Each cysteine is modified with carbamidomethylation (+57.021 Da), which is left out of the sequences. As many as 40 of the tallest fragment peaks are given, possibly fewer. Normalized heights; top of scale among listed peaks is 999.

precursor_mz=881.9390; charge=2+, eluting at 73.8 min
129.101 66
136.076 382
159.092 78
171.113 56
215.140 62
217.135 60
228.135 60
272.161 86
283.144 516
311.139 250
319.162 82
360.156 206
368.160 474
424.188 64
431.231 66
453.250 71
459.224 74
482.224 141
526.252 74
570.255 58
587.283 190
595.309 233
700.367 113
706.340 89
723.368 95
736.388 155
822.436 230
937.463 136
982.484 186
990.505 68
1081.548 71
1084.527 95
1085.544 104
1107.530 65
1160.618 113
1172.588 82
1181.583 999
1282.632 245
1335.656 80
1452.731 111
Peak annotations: y3 (319.162), y4 (482.224), y5 (595.309), y6 (723.368), y7 (822.436), y8 (937.463), y9 (1084.527), y10 (1181.583), y11 (1282.632), y13 (1452.731), b2 (311.139), b3 (368.160), y1-H2O (129.101), y6-NH3 (706.340), a2 (283.144), int. GL (171.113), int. LT (215.140), int. VQ (228.135), int. GLT (272.161), int. PFD (360.156), int. PFDV (459.224), int. PFDVQ (587.283), int. PFDVQL (700.367), Imm-Y (136.076)
Candidate: YFGLTPFDVQLYGDK (99%)
Elemental formula: C85H119N17O24
Theoretical neutral mass: 1761.8614 Da
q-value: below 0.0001
Precursor neutral mass: 1761.863 Da
Order taken from the database: Y1-F2, G13-K15

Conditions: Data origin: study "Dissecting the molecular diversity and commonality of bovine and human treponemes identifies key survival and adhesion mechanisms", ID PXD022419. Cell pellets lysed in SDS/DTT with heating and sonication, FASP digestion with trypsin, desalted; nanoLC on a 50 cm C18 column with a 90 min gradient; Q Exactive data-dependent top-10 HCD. Protein cleavage by trypsin. Analysis was carried out on Q Exactive.